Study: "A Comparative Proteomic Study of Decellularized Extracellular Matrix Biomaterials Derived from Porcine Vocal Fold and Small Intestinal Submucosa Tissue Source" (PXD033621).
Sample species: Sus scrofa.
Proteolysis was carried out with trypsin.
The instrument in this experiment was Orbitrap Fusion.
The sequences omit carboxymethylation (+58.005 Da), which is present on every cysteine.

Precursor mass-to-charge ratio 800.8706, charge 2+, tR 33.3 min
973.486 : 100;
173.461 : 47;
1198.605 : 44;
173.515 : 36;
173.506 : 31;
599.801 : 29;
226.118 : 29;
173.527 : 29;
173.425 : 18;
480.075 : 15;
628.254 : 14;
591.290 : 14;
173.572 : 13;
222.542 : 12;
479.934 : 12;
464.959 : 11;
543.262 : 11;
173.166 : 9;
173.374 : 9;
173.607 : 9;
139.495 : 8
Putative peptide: EASDPQPEEVDGSLK, 60% / something unlisted, 40%
Matched peaks: 226.118: internal PQ | 591.290: y11-NH3++ | 599.801: y11++ | 628.254: b6 | 973.486: y9 | 1198.605: y11